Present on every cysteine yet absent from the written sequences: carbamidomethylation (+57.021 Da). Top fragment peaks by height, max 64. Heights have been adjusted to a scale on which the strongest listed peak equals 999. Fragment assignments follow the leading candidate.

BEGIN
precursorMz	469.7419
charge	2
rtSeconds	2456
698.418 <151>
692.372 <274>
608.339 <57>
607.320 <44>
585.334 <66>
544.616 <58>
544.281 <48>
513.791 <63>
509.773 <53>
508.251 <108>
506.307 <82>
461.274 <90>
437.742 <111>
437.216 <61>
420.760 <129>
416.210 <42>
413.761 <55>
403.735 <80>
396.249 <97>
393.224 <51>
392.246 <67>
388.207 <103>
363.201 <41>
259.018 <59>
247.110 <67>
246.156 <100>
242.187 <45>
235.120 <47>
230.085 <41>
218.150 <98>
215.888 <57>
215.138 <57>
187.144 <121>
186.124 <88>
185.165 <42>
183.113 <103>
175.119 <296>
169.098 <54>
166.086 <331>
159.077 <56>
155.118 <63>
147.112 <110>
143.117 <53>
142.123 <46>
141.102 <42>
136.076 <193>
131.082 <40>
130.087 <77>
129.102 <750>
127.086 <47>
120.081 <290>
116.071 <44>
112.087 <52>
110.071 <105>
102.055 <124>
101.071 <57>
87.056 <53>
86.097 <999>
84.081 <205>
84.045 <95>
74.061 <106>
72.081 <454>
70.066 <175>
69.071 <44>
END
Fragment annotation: imm V = 72.081, imm E-H2O = 84.045, imm L/I = 86.097, imm E = 102.055, imm R-NH3 = 112.087, imm F = 120.081, y1 = 175.119, b2-CH4SO = 183.113, y2 = 246.156, b2 = 247.110, y3 = 393.224, parent-CH4SO^2 = 437.742, y4 = 506.307, y6 = 692.372
Proposed peptide: VM(+15.99)GELFAR (high, 99%)
Modified residues: oxidation on M2; Molecular formula: C41H67N11O12S; Precursor mass error: +0.1 ppm; Matched intensity: 40%; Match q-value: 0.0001; Measured neutral mass: 937.469 Da; Stretches of unproven order: V1-M2, G3-E4

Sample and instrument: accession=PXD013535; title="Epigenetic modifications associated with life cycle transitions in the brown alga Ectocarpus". The biological source of the sample is Ectocarpus siliculosus. The sample was digested using trypsin. Acquisition details: instrument Q Exactive HF-X, fragmentation HCD.